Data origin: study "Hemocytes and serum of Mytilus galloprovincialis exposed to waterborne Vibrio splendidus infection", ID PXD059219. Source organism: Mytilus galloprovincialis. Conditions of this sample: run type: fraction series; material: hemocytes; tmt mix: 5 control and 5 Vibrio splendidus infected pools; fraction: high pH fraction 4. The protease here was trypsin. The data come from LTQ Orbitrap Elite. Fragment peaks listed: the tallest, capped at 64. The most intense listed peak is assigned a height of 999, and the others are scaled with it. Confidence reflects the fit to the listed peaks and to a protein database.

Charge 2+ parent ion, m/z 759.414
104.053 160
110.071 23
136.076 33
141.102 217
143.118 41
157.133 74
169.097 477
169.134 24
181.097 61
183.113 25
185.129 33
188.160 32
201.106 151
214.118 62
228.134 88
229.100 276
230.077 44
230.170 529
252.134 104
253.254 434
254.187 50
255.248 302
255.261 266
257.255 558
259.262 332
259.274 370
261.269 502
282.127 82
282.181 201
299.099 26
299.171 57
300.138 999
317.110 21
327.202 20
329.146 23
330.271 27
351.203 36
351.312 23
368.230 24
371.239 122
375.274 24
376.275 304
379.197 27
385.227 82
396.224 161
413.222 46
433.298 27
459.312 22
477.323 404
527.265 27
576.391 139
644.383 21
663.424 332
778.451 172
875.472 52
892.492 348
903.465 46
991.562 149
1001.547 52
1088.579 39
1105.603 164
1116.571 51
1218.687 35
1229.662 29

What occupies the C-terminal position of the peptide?
K, lysine.

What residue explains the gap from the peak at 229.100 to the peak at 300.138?
Taking the difference yields 71.038, in agreement with alanine (A), residue mass 71.037.

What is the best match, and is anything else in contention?
MPAINVNDSVTK[TMT6plex]
How sure: almost certain, 99%

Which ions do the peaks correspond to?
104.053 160 immonium M
110.071 23 unassigned
136.076 33 unassigned
141.102 217 PA-28 internal
143.118 41 unassigned
157.133 74 AI-28 internal
169.097 477 PA internal
169.134 24 unassigned
181.097 61 unassigned
183.113 25 unassigned
185.129 33 AI internal
188.160 32 unassigned
201.106 151 a2
214.118 62 NV internal
228.134 88 IN internal
229.100 276 b2
230.077 44 ND internal
230.170 529 tag ion
252.134 104 unassigned
253.254 434 unassigned
254.187 50 unassigned
255.248 302 unassigned
255.261 266 unassigned
257.255 558 unassigned
259.262 332 unassigned
259.274 370 unassigned
261.269 502 unassigned
282.127 82 b3-18
282.181 201 PAI internal
299.099 26 NDS-18 internal
299.171 57 AIN internal
300.138 999 b3
317.110 21 NDS internal
327.202 20 INV internal
329.146 23 VND internal
330.271 27 unassigned
351.203 36 unassigned
351.312 23 unassigned
368.230 24 unassigned
371.239 122 unassigned
375.274 24 unassigned
376.275 304 y1
379.197 27 unassigned
385.227 82 a4
396.224 161 PAIN internal
413.222 46 b4
433.298 27 unassigned
459.312 22 y2-18
477.323 404 y2
527.265 27 b5
576.391 139 y3
644.383 21 unassigned
663.424 332 y4
778.451 172 y5
875.472 52 y6-17
892.492 348 y6
903.465 46 unassigned
991.562 149 y7
1001.547 52 unassigned
1088.579 39 y8-17
1105.603 164 y8
1116.571 51 unassigned
1218.687 35 y9
1229.662 29 unassigned

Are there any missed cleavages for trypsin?
None were missed.